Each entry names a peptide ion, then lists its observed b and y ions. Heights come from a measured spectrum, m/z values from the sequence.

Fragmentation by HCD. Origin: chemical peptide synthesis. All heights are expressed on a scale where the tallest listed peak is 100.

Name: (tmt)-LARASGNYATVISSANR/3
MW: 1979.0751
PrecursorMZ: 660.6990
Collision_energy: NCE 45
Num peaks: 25
175.119 100 y1
285.700 10 b3^2
289.162 6 y2
343.254 32 b1
360.199 12 y3
364.734 4 b5^2
414.291 19 b2
447.231 17 y4
450.267 46 b7^2
531.798 40 b8^2
534.263 48 y5
567.317 48 b9^2
570.393 4 b3
617.841 51 b10^2
647.347 46 y6
667.375 10 b11^2
746.416 21 y7
847.463 23 y8
899.526 22 b7
918.500 17 y9
1062.589 7 b8
1081.564 6 y10
1133.626 7 b9
1234.674 7 b10
1410.697 4 y14

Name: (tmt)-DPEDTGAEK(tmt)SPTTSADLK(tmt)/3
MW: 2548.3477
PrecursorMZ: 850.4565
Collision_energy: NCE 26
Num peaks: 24
345.197 100 b1
376.276 13 y1
489.360 70 y2
531.306 5 y8^2
571.292 6 b3
604.387 6 y3
675.424 5 y4
686.319 51 b4
701.367 18 b9^2
744.883 47 b10^2
753.451 24 y10^2
817.972 4 y11^2
882.001 5 y13^2
894.457 6 b13^2
932.525 58 y14^2
937.973 6 b14^2
973.491 5 b15^2
990.039 7 y15^2
1031.005 51 b16^2
1044.468 5 b8
1061.604 11 y8
1087.547 6 b17^2
1103.086 47 y17^2
1148.636 3 y9

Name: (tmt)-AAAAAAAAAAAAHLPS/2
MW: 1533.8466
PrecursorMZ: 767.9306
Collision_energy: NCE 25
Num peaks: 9
203.103 10 y2
453.246 2 y4
610.341 49 b13^2
666.883 100 b14^2
715.409 2 b15^2
869.504 1 b9
940.541 2 b10
1011.578 2 b11
1082.616 5 b12

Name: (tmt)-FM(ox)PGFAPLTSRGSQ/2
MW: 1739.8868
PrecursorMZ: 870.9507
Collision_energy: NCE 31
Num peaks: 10
377.239 82 b1
524.274 73 b2
725.889 9 b11^2
797.916 9 b13^2
825.417 18 b5
845.448 45 y8
896.454 27 b6
916.485 18 y9
1217.627 100 y12
1364.663 9 y13

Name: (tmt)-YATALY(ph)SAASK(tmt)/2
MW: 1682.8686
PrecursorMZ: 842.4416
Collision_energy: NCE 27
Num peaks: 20
376.276 80 y1
393.234 97 b1
463.308 73 y2
464.271 100 b2
534.345 48 y3
565.318 96 b3
605.382 20 y4
636.355 73 b4
646.328 3 y10^2
692.414 42 y5
749.440 52 b5
935.444 38 y6
992.469 24 b6
1048.528 33 y7
1079.501 6 b7
1119.565 44 y8
1150.538 12 b8
1220.613 40 y9
1221.575 41 b9
1291.650 34 y10

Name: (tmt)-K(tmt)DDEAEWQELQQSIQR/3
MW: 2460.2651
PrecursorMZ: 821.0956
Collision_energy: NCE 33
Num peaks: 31
175.119 23 y1
294.218 5 b1^2
303.178 12 y2
351.731 37 b2^2
409.245 88 b3^2
416.262 7 y3
473.766 37 b4^2
503.294 23 y4
509.284 26 b5^2
573.806 100 b6^2
631.352 23 y5
658.341 2 y10^2
666.845 37 b7^2
702.455 5 b2
730.875 44 b8^2
759.411 30 y6
795.396 53 b9^2
817.482 7 b3
851.938 16 b10^2
872.495 28 y7
915.967 7 b11^2
946.525 5 b4
979.997 2 b12^2
1001.537 30 y8
1017.562 5 b5
1129.596 19 y9
1144.084 5 b15^2
1146.604 14 b6
1315.675 9 y10
1332.684 5 b7
1444.718 2 y11

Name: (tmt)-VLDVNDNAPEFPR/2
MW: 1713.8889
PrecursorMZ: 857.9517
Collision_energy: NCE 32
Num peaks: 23
175.119 11 y1
272.172 21 y2
329.239 71 b1
419.240 42 y3
442.323 29 b2
548.283 1 y4
557.350 99 b3
645.336 28 y5
656.418 21 b4
716.373 13 y6
770.461 11 b5
830.416 100 y7
885.488 67 b6
945.442 10 y8
999.531 22 b7
1059.485 23 y9
1070.568 42 b8
1158.554 69 y10
1167.621 1 b9
1273.581 33 y11
1296.663 19 b10
1386.665 59 y12
1443.732 9 b11

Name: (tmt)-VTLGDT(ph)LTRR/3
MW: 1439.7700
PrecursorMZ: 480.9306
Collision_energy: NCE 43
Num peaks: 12
166.114 3 y2^2
175.119 88 y1
216.638 7 y3^2
273.180 20 y4^2
329.239 61 b1
331.220 4 y2
430.286 100 b2
432.268 11 y3
543.370 18 b3
545.352 4 y4
600.392 24 b4
715.419 28 b5